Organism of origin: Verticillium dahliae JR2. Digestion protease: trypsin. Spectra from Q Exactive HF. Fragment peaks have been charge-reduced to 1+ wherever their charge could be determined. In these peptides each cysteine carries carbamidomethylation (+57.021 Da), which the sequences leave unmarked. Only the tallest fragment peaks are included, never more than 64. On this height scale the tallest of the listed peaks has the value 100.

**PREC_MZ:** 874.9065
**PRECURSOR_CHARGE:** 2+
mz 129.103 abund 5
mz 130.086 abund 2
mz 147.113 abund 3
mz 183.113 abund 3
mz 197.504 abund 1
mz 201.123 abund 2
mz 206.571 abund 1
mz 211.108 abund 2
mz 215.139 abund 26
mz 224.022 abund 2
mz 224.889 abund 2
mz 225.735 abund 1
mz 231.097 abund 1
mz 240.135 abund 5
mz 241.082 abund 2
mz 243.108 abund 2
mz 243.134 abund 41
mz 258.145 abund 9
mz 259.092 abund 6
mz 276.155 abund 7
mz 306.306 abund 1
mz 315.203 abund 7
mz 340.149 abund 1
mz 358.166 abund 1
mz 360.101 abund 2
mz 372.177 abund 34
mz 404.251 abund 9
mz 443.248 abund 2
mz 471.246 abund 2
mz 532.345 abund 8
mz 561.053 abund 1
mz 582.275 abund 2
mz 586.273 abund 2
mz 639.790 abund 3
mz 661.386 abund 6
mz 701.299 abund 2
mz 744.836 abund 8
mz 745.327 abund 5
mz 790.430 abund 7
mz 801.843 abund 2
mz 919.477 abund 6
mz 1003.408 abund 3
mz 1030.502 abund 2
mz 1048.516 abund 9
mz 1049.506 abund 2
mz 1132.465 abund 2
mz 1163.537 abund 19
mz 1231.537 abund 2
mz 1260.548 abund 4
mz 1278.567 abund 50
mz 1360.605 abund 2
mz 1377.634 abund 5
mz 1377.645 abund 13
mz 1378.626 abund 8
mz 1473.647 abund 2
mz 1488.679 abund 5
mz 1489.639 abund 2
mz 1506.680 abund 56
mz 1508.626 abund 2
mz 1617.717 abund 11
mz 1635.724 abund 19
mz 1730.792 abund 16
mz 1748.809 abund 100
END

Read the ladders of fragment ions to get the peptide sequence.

The precursor m/z of 874.9065 at charge 2+ translates to a neutral mass of 1747.798 Da.

y ions in order from the C-terminus, measured from water plus a proton (19.018):
y1 147.113: +128.095 = K
y2 276.155: +129.042 = E
y3 404.251: +128.096 = K
y4 532.345: +128.094 = K
y5 661.386: +129.041 = E
y6 790.430: +129.044 = E
y7 919.477: +129.047 = E
y8 1048.516: +129.039 = E
y9 1163.537: +115.021 = D
y10 1278.567: +115.030 = D
y11 1377.634: +99.067 = V
y12 1506.680: +129.046 = E
y13 1635.724: +129.044 = E
Last y ion to whole peptide (MH+): 113.08 = L/I

b ions read from the N-terminal end; the starting point is a proton (1.007):
b2 243.134: +242.127 = a gap that could be E + L/I, or K + N
b3 372.177: +129.043 = E
b4 471.246: +99.069 = V
b5 586.273: +115.027 = D
b6 701.299: +115.026 = D
b? 1473.647: +772.348 = a gap, left open
Last b ion to whole peptide (MH+, less water): 257.15 = a gap that could be E + K, or R + T

The spectrum matches IEEVDDEEEEKKEK, whose calculated mass is 1747.800 Da. The ladders do not distinguish L from I.

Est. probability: 0.99
Identified fragments: 129.103 -> y1-H2O, 130.086 -> y1-NH3, 147.113 -> y1, 215.139 -> a2, 231.097 -> int(EE-CO), 241.082 -> int(EE-H2O), 243.134 -> b2, 258.145 -> y2-H2O, 259.092 -> int(EE), 276.155 -> y2, 360.101 -> int(DDE), 372.177 -> b3, 404.251 -> y3, 443.248 -> a4, 471.246 -> b4, 532.345 -> y4, 582.275 -> y9++, 586.273 -> b5, 639.790 -> y10++, 661.386 -> y5, 701.299 -> b6, 744.836 -> y12-H2O++, 745.327 -> y12-NH3++, 790.430 -> y6, 919.477 -> y7, 1030.502 -> y8-H2O, 1048.516 -> y8, 1163.537 -> y9, 1260.548 -> y10-H2O, 1278.567 -> y10, 1360.605 -> y11-NH3, 1377.634 -> y11, 1473.647 -> b12, 1488.679 -> y12-H2O, 1489.639 -> y12-NH3, 1506.680 -> y12, 1617.717 -> y13-H2O, 1635.724 -> y13, 1748.809 -> parent